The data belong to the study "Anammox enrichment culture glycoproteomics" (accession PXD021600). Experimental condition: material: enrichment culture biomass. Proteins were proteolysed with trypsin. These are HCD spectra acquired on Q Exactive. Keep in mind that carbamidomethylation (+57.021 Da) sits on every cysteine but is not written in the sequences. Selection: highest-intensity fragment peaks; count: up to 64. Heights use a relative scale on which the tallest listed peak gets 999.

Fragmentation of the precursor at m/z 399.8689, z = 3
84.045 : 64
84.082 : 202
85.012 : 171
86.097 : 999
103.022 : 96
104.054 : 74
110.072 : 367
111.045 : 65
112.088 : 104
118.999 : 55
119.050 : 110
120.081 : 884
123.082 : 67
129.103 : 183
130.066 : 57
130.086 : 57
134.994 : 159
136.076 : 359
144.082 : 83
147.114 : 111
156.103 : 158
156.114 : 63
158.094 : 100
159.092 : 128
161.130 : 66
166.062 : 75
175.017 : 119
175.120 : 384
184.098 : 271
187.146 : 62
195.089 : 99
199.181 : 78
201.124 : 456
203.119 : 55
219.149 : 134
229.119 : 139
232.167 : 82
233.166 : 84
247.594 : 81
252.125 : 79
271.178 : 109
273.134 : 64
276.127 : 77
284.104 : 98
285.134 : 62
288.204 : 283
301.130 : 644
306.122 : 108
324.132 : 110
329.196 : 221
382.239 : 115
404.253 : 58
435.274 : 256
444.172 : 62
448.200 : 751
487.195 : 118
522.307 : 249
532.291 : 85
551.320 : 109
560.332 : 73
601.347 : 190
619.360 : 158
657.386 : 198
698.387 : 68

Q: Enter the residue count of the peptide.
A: Residue count: 9.

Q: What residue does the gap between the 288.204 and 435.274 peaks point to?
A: Subtraction gives 147.070, which matches the residue mass of phenylalanine (F) (147.068).

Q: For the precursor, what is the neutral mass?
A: Neutral mass = 3 × (m/z − 1.00728) = 1196.585 Da.

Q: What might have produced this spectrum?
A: YHFMPSFLR
P(correct): 0.99

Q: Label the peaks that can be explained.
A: 86.097 L/I immonium | 120.081 F immonium | 448.200 b3 | 301.130 b2 | 175.120 y1 | 110.072 H immonium | 136.076 Y immonium | 288.204 y2 | 435.274 y3 | 522.307 y4 | 601.347 y5-H2O | 619.360 y5 | 271.178 y2-NH3 | 112.088 R-NH3 immonium | 158.094 y1-NH3 | 104.054 M immonium | 273.134 a2 | 285.134 internal-HF

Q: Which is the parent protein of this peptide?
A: Phosphate-selective porin O and P (KSMBR1_3432, Q1Q6K6, Kuenenia stuttgartiensis), residues 399 to 407; number of other genes with the same peptide: 1.

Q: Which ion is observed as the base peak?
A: The peak at m/z 86.097 is L/I immonium: the immonium ion of leucine or isoleucine.

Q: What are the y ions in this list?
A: y1, y2, y3, y4 and y5.